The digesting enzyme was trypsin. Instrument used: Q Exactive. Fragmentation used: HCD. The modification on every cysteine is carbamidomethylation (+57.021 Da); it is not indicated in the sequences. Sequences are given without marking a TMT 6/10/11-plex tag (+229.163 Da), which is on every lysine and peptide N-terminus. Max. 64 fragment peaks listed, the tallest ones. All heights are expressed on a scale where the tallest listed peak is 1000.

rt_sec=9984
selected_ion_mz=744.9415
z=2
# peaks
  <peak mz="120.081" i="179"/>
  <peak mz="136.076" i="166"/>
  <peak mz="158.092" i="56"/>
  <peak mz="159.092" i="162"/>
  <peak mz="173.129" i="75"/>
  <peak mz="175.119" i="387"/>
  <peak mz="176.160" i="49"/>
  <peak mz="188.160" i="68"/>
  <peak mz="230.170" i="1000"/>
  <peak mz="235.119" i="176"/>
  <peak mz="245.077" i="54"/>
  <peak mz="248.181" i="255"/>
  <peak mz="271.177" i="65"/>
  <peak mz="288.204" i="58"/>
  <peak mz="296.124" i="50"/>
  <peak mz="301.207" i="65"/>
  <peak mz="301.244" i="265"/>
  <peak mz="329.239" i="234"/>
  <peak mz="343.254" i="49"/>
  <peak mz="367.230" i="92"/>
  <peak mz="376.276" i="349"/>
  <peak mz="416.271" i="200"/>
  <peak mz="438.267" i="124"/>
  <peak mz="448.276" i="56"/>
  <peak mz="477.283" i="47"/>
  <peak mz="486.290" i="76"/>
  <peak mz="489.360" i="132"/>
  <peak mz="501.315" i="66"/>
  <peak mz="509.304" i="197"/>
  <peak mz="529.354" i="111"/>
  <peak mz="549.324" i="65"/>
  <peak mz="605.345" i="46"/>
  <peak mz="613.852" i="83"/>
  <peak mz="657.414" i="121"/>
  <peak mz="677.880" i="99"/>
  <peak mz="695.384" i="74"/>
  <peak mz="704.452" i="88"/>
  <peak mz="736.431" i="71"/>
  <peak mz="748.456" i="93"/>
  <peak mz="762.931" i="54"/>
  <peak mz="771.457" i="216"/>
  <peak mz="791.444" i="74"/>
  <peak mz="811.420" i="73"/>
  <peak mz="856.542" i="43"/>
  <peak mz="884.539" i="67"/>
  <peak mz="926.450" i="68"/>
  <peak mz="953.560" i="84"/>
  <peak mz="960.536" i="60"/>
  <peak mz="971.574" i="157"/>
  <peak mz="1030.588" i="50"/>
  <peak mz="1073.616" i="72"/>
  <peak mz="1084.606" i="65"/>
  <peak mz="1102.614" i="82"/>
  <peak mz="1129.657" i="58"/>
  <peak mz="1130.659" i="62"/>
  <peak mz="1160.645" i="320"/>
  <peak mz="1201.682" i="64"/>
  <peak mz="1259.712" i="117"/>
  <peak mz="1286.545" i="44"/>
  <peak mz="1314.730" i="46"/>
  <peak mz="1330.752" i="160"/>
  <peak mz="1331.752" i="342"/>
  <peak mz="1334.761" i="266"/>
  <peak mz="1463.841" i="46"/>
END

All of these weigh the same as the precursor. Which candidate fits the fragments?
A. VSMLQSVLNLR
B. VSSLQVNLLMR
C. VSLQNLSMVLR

VSLQNLSMVLR, choice C.

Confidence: 99%
Fragment ions:
230.170	whole tag
175.119	y1
1160.645	y10
301.244	a1
329.239	b1
771.457	b5
416.271	b2
971.574	b7
657.414	b4
529.354	b3
953.560	b7-H2O
1102.614	b8
1073.616	y9
736.431	precursor-NH3^2
884.539	b6
1084.606	b8-H2O
271.177	y2-NH3
1201.682	b9
960.536	y8
288.204	y2
158.092	y1-NH3
605.345	y5
856.542	a6